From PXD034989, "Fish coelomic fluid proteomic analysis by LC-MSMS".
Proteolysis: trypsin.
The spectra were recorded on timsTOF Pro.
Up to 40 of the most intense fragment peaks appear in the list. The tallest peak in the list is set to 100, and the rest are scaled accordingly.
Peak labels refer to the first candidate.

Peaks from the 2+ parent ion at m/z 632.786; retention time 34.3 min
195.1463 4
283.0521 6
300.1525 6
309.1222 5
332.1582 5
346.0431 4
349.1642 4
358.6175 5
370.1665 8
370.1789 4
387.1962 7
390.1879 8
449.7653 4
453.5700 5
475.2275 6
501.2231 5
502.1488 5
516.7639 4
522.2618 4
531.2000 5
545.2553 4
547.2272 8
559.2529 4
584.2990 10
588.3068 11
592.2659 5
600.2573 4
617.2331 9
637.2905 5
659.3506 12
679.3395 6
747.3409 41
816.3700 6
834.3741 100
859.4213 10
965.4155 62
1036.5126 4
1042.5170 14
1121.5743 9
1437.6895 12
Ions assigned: y3 at 387.20 | y4 at 547.23 | y6 at 747.34 | y7 at 834.37 | y8 at 965.42 | b3 at 300.15 | y3-NH3 at 370.17 | y5-NH3 at 617.23 | y5-NH3(2+) at 309.12 | y7-H2O at 816.37 | y10-H2O(2+) at 559.25
Peptide: EAVMSISC(cam)PDR (99%)
Monoisotopic mass: 1263.5588 Da
Backbone bonds with an ion: 5 of 10
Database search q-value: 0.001
From protein: Vitamin K-dependent protein S (LOC113044681, A0A6P6JLH2)
Location: 404-414